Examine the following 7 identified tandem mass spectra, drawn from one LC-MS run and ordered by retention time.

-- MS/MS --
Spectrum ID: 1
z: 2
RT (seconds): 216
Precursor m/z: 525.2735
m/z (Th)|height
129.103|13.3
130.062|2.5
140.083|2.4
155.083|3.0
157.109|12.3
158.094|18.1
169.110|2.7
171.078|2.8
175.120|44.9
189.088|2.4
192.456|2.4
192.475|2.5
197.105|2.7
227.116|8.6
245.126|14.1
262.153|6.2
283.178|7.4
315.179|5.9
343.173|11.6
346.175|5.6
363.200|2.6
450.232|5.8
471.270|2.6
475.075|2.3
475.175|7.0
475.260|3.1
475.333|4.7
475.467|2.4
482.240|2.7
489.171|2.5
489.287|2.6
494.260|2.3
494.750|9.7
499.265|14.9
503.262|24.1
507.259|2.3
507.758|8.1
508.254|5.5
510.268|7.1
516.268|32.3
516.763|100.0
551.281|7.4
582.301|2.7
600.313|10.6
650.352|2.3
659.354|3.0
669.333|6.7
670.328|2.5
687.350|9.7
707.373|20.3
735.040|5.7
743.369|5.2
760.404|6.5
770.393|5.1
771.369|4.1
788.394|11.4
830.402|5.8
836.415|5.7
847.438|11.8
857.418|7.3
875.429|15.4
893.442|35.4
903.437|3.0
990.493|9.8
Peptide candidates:
1. RGEGVTSTSR (prob. 0.99)
Modifications: none
Chemical formula: C40H72N16O17
Monoisotopic mass: 1048.5261 Da
Cleavages seen: 9 of 9
Taxon: Homo sapiens
Assigned peaks: 157.11 -> y1-H2O, 158.09 -> y1-NH3, 171.08 -> internal TS-H2O, 175.12 -> y1, 189.09 -> internal TS, 197.11 -> b2-NH3, 245.13 -> y2-NH3, 262.15 -> y2, 315.18 -> a3, 343.17 -> b3, 346.18 -> y3-NH3, 363.20 -> y3, 450.23 -> y4, 471.27 -> a5, 482.24 -> b5-NH3, 499.27 -> b5, 516.27 -> parent-H2O 2+, 516.76 -> parent-NH3 2+, 551.28 -> y5, 582.30 -> b6-H2O, 600.31 -> b6, 650.35 -> y6, 659.35 -> a7, 669.33 -> b7-H2O, 670.33 -> b7-NH3, 687.35 -> b7, 707.37 -> y7, 760.40 -> a8, 770.39 -> b8-H2O, 771.37 -> b8-NH3, 788.39 -> b8, 836.42 -> y8, 857.42 -> b9-H2O, 875.43 -> b9, 893.44 -> y9

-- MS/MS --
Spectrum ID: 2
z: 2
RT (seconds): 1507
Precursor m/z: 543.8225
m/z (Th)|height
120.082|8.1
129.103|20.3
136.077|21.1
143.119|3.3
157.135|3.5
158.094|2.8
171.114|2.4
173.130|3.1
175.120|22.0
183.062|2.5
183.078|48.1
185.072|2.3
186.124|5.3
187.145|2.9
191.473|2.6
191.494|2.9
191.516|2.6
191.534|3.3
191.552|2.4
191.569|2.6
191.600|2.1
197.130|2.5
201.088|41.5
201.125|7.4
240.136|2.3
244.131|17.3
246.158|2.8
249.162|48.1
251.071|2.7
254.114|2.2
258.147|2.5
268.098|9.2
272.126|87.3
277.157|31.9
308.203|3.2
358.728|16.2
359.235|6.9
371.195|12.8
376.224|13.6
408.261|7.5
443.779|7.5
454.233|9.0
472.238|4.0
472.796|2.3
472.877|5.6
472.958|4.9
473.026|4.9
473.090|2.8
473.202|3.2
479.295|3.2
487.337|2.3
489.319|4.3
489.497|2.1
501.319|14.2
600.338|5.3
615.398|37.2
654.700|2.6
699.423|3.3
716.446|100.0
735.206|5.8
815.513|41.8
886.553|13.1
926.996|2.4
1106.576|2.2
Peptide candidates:
1. [Acetyl]-SAAVTAGKLAR (prob. 0.99)
Modifications: acetylation on the N-terminus
Chemical formula: C46H83N15O15
Monoisotopic mass: 1085.6193 Da
Cleavages seen: 8 of 10
Taxon: Homo sapiens
Assigned peaks: 143.12 -> internal AV-CO, 158.09 -> y1-NH3, 171.11 -> internal AV, 173.13 -> internal VT-CO, 175.12 -> y1, 183.08 -> b2-H2O, 186.12 -> internal GK, 201.09 -> b2, 201.13 -> internal VT, 244.13 -> a3, 246.16 -> y2, 254.11 -> b3-H2O, 272.13 -> b3, 308.20 -> y6 2+, 358.73 -> y7 2+, 371.20 -> b4, 408.26 -> y8 2+, 443.78 -> y9 2+, 454.23 -> b5-H2O, 479.30 -> y10 2+, 487.34 -> y4, 615.40 -> y6, 699.42 -> y7-NH3, 716.45 -> y7, 815.51 -> y8, 886.55 -> y9

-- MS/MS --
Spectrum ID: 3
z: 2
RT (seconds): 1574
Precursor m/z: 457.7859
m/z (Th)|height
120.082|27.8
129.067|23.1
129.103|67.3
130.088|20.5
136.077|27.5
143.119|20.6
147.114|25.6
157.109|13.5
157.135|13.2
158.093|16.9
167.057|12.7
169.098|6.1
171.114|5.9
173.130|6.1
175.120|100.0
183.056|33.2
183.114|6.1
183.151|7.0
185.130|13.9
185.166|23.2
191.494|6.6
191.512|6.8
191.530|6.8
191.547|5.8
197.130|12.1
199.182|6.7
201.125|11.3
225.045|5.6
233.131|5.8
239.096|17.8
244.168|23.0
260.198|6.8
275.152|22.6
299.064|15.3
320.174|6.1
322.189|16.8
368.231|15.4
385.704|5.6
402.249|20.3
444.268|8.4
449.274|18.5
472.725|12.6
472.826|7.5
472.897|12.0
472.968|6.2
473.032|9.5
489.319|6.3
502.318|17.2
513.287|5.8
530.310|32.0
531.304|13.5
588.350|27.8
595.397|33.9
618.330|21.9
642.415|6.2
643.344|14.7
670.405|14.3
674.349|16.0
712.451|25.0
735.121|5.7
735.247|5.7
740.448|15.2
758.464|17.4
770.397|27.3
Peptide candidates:
1. RYPLPLR (prob. 0.95)
Modifications: none
Chemical formula: C43H71N13O9
Monoisotopic mass: 913.5498 Da
Cleavages seen: 4 of 6
Taxon: Homo sapiens
Assigned peaks: 136.08 -> immonium Y, 157.11 -> y1-H2O, 158.09 -> y1-NH3, 175.12 -> y1, 320.17 -> b2, 368.23 -> y3-NH3, 449.27 -> parent-NH3 2+, 502.32 -> a4, 513.29 -> b4-NH3, 530.31 -> b4, 595.40 -> y5, 712.45 -> a6, 740.45 -> b6, 758.46 -> y6

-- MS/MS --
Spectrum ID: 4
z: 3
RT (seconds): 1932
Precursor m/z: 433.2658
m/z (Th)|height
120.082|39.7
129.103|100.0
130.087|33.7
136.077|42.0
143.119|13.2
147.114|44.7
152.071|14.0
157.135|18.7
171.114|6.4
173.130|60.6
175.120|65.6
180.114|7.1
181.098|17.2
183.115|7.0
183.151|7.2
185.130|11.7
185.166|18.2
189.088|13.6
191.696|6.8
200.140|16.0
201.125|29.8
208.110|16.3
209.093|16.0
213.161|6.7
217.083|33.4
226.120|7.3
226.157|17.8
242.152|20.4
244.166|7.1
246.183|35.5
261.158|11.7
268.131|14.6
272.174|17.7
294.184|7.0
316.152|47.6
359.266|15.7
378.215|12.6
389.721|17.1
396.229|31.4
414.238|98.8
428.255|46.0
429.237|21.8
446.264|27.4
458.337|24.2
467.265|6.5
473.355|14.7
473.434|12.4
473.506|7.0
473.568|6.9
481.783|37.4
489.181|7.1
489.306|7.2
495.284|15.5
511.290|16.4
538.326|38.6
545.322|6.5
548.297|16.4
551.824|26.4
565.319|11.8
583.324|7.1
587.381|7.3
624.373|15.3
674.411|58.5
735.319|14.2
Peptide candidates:
1. KPSTPLSEVIVK (prob. 0.99)
Modifications: none
Chemical formula: C59H104N14O18
Monoisotopic mass: 1296.7653 Da
Cleavages seen: 9 of 11
Taxon: Homo sapiens
Assigned peaks: 129.10 -> y1-H2O, 130.09 -> y1-NH3, 147.11 -> y1, 226.16 -> b2, 246.18 -> y2, 316.15 -> internal SEV, 359.27 -> y3, 396.23 -> b4-H2O, 414.24 -> b4, 429.24 -> internal LSEV, 458.34 -> y4, 511.29 -> b5, 587.38 -> y5, 624.37 -> b6, 674.41 -> y6

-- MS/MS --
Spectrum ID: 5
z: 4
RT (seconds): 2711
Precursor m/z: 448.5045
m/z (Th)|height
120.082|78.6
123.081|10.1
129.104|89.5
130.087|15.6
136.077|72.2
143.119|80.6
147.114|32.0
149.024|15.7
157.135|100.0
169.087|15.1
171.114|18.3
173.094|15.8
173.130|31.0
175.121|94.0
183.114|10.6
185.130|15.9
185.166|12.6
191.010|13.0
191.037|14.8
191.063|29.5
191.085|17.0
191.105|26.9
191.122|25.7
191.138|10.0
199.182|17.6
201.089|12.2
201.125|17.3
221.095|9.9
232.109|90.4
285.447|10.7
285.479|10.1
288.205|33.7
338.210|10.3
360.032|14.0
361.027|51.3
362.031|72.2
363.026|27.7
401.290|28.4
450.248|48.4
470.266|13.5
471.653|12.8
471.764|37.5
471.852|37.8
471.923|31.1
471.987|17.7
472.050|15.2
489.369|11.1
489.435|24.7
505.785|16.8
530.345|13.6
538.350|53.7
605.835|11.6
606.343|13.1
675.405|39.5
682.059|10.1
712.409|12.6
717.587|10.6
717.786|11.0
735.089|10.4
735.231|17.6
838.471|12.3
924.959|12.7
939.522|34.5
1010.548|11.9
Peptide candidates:
1. AIGIEPSLATYHHIIR (prob. 0.90)
Modifications: none
Chemical formula: C82H131N23O22
Monoisotopic mass: 1789.9839 Da
Cleavages seen: 10 of 15
Taxon: Homo sapiens
Assigned peaks: 136.08 -> immonium Y, 157.14 -> a2, 175.12 -> y1, 185.13 -> b2, 288.21 -> y2, 338.21 -> y5 2+, 401.29 -> y3, 470.27 -> y7 2+, 505.79 -> y8 2+, 538.35 -> y4, 605.84 -> y10 2+, 675.41 -> y5, 838.47 -> y6, 939.52 -> y7

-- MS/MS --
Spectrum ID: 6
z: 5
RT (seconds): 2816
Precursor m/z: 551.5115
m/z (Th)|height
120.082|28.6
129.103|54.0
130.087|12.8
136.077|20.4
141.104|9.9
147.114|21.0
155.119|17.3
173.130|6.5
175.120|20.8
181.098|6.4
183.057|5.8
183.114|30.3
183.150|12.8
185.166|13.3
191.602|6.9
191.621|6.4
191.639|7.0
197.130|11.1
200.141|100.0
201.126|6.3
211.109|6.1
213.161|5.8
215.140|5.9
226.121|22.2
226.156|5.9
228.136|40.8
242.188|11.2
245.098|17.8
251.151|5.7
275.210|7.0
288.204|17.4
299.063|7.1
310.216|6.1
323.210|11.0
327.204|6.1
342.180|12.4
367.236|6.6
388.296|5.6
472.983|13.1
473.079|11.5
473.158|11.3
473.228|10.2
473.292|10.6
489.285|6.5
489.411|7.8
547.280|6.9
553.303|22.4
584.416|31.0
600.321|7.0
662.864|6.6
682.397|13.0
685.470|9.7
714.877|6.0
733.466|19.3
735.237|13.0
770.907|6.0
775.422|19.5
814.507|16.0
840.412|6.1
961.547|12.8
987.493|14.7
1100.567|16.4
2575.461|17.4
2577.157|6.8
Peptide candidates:
1. NLPPKVPITPM[Oxidation]PQYSIM[Oxidation]ETPVLKK (prob. 0.90)
Modifications: oxidation on M11 and oxidation on M17
Chemical formula: C126H209N29O35S2
Monoisotopic mass: 2752.4907 Da
Cleavages seen: 10 of 23
Taxon: Homo sapiens
Assigned peaks: 129.10 -> y1-H2O, 130.09 -> y1-NH3, 136.08 -> immonium Y, 147.11 -> y1, 200.14 -> a2, 211.11 -> b2-NH3, 228.14 -> b2, 275.21 -> y2, 310.22 -> internal VPI, 323.21 -> internal PPK, 388.30 -> y3, 584.42 -> y5, 662.86 -> y11 2+, 685.47 -> y6, 775.42 -> y13 2+, 814.51 -> y7, 961.55 -> y8, 2575.46 -> y23-CH4SO

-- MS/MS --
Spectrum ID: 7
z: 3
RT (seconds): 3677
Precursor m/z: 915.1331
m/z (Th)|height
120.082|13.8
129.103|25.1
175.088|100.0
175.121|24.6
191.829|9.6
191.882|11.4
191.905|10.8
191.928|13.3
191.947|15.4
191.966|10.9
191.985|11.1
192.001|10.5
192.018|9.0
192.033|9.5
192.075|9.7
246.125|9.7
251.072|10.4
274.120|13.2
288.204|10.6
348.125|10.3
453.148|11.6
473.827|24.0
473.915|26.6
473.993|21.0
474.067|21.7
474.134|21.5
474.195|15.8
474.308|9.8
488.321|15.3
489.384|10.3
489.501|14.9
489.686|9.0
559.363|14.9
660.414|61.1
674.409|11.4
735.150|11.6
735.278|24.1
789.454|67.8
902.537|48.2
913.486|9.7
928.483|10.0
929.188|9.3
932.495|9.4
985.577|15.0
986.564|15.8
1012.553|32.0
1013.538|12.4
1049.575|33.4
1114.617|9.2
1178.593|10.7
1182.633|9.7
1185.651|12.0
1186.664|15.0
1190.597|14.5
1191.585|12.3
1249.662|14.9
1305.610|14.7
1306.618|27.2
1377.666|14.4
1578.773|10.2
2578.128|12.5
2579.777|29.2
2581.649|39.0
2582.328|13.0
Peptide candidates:
1. VGAGDSQLKGVSTFM[Oxidation]AEM[Oxidation]LETASILR (prob. 0.90)
Modifications: oxidation on M15 and oxidation on M18
Chemical formula: C116H195N31O41S2
Monoisotopic mass: 2742.3568 Da
Cleavages seen: 11 of 25
Taxon: Homo sapiens
Assigned peaks: 120.08 -> immonium F, 129.10 -> a2, 175.12 -> y1, 288.20 -> y2, 348.13 -> internal M[Oxidation]AE, 488.32 -> y4, 559.36 -> y5, 660.41 -> y6, 789.45 -> y7, 902.54 -> y8, 913.49 -> b10, 985.58 -> y9-CH4SO, 1012.55 -> b11, 1049.58 -> y9, 1114.62 -> y10-CH4SO, 1182.63 -> b13-H2O, 1249.66 -> y11

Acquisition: Sample: Homo sapiens. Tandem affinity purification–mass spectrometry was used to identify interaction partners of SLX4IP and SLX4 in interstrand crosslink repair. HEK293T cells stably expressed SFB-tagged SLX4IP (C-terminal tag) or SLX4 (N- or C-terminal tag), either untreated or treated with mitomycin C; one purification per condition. Streptavidin then S-protein bead tandem affinity purification from HEK293T lysates; SDS-PAGE, in-gel trypsin digestion; nanoLC (Reprosil C18, 75-min gradient) on Q Exactive Plus, data-dependent MS/MS. Digested with trypsin. Note that fragmentation was by HCD.